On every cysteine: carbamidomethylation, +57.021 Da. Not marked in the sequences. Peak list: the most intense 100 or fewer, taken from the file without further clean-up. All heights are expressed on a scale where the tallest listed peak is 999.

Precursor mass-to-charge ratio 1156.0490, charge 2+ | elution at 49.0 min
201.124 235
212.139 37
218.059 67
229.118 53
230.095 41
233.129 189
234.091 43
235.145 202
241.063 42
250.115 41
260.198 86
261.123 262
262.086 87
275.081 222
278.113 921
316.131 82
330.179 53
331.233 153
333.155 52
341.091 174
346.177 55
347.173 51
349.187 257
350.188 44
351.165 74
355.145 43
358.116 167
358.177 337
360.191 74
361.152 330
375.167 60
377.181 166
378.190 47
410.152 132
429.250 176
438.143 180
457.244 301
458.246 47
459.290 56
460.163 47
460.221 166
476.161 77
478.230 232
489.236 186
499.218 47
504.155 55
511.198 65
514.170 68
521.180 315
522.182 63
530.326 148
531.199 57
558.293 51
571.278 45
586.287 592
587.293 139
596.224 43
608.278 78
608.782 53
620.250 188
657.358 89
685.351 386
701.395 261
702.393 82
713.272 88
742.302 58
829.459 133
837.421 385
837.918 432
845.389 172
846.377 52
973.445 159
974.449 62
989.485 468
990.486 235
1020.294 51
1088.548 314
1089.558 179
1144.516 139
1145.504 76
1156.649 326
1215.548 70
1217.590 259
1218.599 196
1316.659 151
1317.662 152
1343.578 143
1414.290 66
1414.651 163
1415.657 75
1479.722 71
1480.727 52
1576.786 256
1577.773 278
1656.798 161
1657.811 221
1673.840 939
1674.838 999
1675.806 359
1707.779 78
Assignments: [(250.115, "a3"), (260.198, "y2"), (278.113, "b3"), (331.233, "y3"), (349.187, "a4"), (350.188, "a4 M+1"), (355.145, "int(CPP)"), (358.177, "int(PPY)"), (360.191, "int(PYV)"), (361.152, "int(VTC)"), (377.181, "b4"), (457.244, "int(PPYV)"), (458.246, "int(PPYV) M+1"), (459.290, "y4"), (460.163, "int(CQGN)"), (460.221, "b5-H2O"), (478.230, "b5"), (489.236, "int(PYVE)"), (530.326, "y5"), (586.287, "int(PPYVE)"), (587.293, "int(PPYVE) M+1"), (620.250, "b6-H2O"), (685.351, "int(PPYVEV)"), (701.395, "y7"), (702.393, "y7 M+1"), (829.459, "y8"), (837.421, "y15 2+"), (837.918, "y15 2+ M+1"), (989.485, "y9"), (990.486, "y9 M+1"), (1088.548, "y10"), (1089.558, "y10 M+1"), (1217.590, "y11"), (1218.599, "y11 M+1"), (1316.659, "y12"), (1317.662, "y12 M+1"), (1479.722, "y13"), (1480.727, "y13 M+1"), (1576.786, "y14"), (1656.798, "y15-NH3"), (1657.811, "y15-NH3 M+1"), (1673.840, "y15"), (1674.838, "y15 M+1")]
First choice: GGYVTCPPYVEVCQGNAQAIK
ID confidence: 99%
Alternative assignments: nothing close
Mods: only the fixed ones; Share of listed intensity explained: 63%; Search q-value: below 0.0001; Protein: Leishmanolysin (LMXM_10_0470, E9AN57); Residues: 553-573; Taxon: Leishmania mexicana

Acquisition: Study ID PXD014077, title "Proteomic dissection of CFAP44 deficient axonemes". Sample organism: Leishmania mexicana MHOM/GT/2001/U1103. The sample: strain: MHOM/GT/2001/U1103 Cas9 T7; material: flagellar skeletons (axonemes) of promastigotes; genotype: parental (Cas9 T7); extract: detergent- and salt-insoluble flagellar skeleton fraction. Proteolysis: trypsin. MS2 spectra: HCD, acquired on Q Exactive.